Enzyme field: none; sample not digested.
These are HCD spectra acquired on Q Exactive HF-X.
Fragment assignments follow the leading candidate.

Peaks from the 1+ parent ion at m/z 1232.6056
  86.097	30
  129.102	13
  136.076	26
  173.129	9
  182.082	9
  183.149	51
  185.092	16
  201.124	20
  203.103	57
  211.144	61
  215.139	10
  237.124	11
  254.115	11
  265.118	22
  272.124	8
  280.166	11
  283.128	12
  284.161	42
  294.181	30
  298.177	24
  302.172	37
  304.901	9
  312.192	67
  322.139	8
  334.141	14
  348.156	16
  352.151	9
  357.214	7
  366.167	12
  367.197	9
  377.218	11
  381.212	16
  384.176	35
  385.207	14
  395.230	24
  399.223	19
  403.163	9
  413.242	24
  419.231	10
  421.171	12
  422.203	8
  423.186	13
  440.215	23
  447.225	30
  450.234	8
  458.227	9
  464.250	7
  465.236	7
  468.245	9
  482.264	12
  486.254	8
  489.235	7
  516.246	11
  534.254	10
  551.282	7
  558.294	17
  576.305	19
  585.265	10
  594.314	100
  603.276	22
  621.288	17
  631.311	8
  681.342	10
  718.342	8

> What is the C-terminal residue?
Tyrosine [Y].

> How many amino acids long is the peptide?
The peptide has 11 residues.

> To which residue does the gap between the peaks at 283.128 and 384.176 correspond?
That is a gap of 101.048, so it matches threonine (T) (residue mass 101.048).

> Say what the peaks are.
[(594.314, "y5+"), (312.192, "int(PIT)"), (302.172, "b3+"), (384.176, "y3+"), (294.181, "int(PIT-H2O)"), (86.097, "immonium L/I"), (136.076, "immonium Y"), (298.177, "int(SPI)"), (413.242, "int(PITT)"), (265.118, "y2-H2O+"), (201.124, "b2+"), (576.305, "y5-H2O+"), (399.223, "int(SPIT)"), (621.288, "b6-H2O+"), (385.207, "int(SSPI)"), (334.141, "int(TYS-H2O)"), (283.128, "y2+"), (366.167, "y3-H2O+"), (254.115, "int(SSP-H2O)"), (280.166, "int(SPI-H2O)"), (534.254, "b5-H2O+"), (681.342, "y6+"), (182.082, "y1+"), (352.151, "int(TYS)"), (173.129, "a2+"), (718.342, "b7-H2O+"), (272.124, "int(SSP)"), (465.236, "b4+")]

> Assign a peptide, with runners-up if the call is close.
SLTYSSPITTY
How sure: 99%

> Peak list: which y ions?
y1, y2, y3, y5 and y6.

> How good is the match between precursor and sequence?
The calculated m/z equals 1232.6045; accordingly, the error equals +0.9 ppm.

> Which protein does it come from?
Uncharacterized protein (HERILL_LOCUS12711, A0A7R8YYK9), residues 223 to 233.

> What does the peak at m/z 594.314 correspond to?
The m/z 594.314 peak is y5+, meaning the last 5 residues (PITTY), charge 1+.